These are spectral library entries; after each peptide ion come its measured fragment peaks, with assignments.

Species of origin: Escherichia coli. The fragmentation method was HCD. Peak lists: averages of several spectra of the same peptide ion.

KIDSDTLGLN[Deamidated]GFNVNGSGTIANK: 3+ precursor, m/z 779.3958
175.119 <8.4>
177.102 <6.3>
186.124 <16.3>
187.144 <5.0>
201.123 <5.4>
226.119 <12.3>
244.130 <9.8> "y2-17"
261.156 <28.8> "y2"
262.119 <14.8> "FN internal"
274.119 <6.3>
292.129 <5.6>
319.140 <5.8> "GFN internal"
332.193 <44.0> "y3"
357.212 <8.7> "b3"
387.201 <5.1> "b7(2+)"
419.142 <5.2> "DSDT internal"
434.167 <11.9> "N[Deamidated]GFN internal"
444.228 <5.9>
445.278 <15.6> "y4"
495.220 <6.4>
514.214 <8.0>
516.210 <6.5>
533.234 <11.0>
546.326 <6.9> "y5"
559.271 <14.9> "b5"
566.257 <5.9>
584.269 <5.9>
603.349 <24.1> "y6"
604.364 <6.1>
642.310 <8.0> "b6-18"
660.321 <15.0> "b6"
690.379 <17.9> "y7"
703.337 <5.9>
729.383 <9.3> "y8-18"
738.375 <9.8> "b14(2+)"
745.412 <9.4> "a7"
747.401 <66.0> "y8"
755.394 <10.1> "b7-18"
773.405 <37.1> "b7"
812.417 <7.7> "b8-18"
826.407 <7.6>
830.426 <46.2> "b8"
843.434 <7.1> "y9-18"
844.418 <24.8> "y9-17"
861.443 <100.0> "y9"
871.429 <6.0>
872.419 <6.3>
915.514 <10.1> "a9"
925.499 <9.1> "b9-18"
943.508 <54.9> "b9"
960.512 <27.2> "y10"
1040.519 <8.4> "b10-18"
1057.531 <13.5> "y11-17"
1058.535 <22.3> "b10"
1074.560 <20.4> "y11"
1097.550 <7.3> "b11-18"
1115.559 <36.1> "b11"
1117.552 <12.3>
1244.616 <6.8> "b12-18"
1262.629 <17.5> "b12"
1358.657 <5.8> "b13-18"
1359.644 <8.2> "b13-17"
1376.667 <23.3> "b13"
1393.669 <7.2> "y14"
Confidence: secure, 99%

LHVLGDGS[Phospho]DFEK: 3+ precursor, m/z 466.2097
101.071 <4.2>
102.055 <13.5> "immonium E"
104.053 <4.4>
110.072 <57.3> "immonium H"
115.087 <4.8>
120.081 <100.0> "immonium F"
127.050 <5.0>
129.102 <49.3> "y1-18"
130.087 <35.6> "y1-17"
133.086 <4.4>
136.076 <25.0>
147.113 <46.8> "y1"
155.082 <6.0>
159.092 <7.9>
165.055 <9.2>
166.061 <22.9>
175.119 <17.6>
182.081 <14.1>
185.165 <17.4> "VL-28 internal"
193.097 <6.6>
209.140 <10.0> "HV-28 internal"
213.160 <4.2> "VL internal"
215.139 <4.6>
218.158 <20.2>
223.156 <13.2> "a2"
232.112 <4.6>
233.165 <27.2>
234.124 <19.1>
237.135 <12.4> "HV internal"
240.134 <6.0>
242.077 <4.4>
251.150 <79.1> "b2"
258.145 <15.7> "y2-18"
276.155 <11.1> "y2"
277.119 <4.1> "FE internal"
303.132 <12.9>
332.208 <4.6> "b3-18"
332.651 <25.8> "y6-98(2+)"
350.219 <56.7> "b3"
363.024 <8.7>
377.194 <6.4>
389.853 <7.7>
393.717 <6.7>
407.240 <4.2> "HVLG internal"
417.718 <5.9>
423.224 <22.3> "y3"
433.085 <6.1>
463.303 <6.5> "b4"
520.325 <9.6> "b5"
538.250 <5.0> "y4"
572.314 <37.5>
574.311 <5.0>
602.305 <15.3>
607.272 <4.9> "y5-98"
664.294 <23.1> "y6-98"
672.346 <4.4>
719.382 <10.4>
721.379 <12.4>
749.372 <5.2>
779.320 <7.1> "y7-98"
818.331 <18.7>
836.342 <12.9> "y8-98"
858.411 <4.5>
931.415 <5.3>
Confidence: secure, 99%

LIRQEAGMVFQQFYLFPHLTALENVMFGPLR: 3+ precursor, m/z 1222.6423
442.281 <9.5> "y4"
589.352 <6.7> "y5"
594.332 <8.1>
640.383 <6.7> "b5"
701.374 <16.1> "b12(2+)"
720.395 <9.1> "y6"
739.383 <42.3>
774.909 <16.9> "b13(2+)"
784.423 <5.3>
799.436 <12.2> "y14(2+)"
800.421 <6.1>
838.955 <5.9> "y15-18(2+)"
839.455 <8.4> "y15-17(2+)"
847.961 <46.4> "y15(2+)"
851.362 <5.5>
856.442 <11.0> "b14(2+)"
897.509 <6.2>
899.484 <10.0> "b8"
902.448 <27.4>
912.985 <6.5> "b15(2+)"
921.496 <11.1> "y16(2+)"
926.505 <7.7>
933.505 <14.0> "y8"
970.564 <5.3> "a9"
998.553 <20.3> "b9"
1015.534 <8.4>
1062.548 <18.2> "y9"
1089.577 <6.8>
1103.579 <15.2> "b18(2+)"
1145.626 <13.8> "b10"
1146.623 <14.9> "b10 iso1"
1160.125 <11.2> "b19(2+)"
1162.602 <18.4>
1175.632 <20.3> "y10"
1186.582 <6.1>
1188.626 <6.5> "y20-17(2+)"
1210.650 <8.2> "b20(2+)"
1216.639 <7.5> "prec-18(3+)"
1246.181 <5.7>
1246.669 <33.0> "y11"
1273.684 <12.9> "b11"
1275.687 <9.8>
1299.665 <6.2>
1303.204 <5.5>
1343.667 <9.9>
1347.721 <61.3> "y12"
1367.723 <6.2>
1401.740 <10.3> "b12"
1412.749 <9.3>
1424.755 <6.6>
1460.805 <34.2> "y13"
1474.272 <7.2>
1541.793 <16.9>
1548.812 <9.2> "b13"
1597.865 <16.6> "y14"
1694.920 <100.0> "y15"
1711.879 <10.5> "b14"
1796.962 <6.5> "a15"
1824.972 <21.1> "b15"
1841.999 <22.3> "y16"
1944.046 <13.3> "a16"
1955.073 <9.2> "y17"
1972.037 <53.9> "b16"
2119.142 <5.5>
Confidence: secure, 99%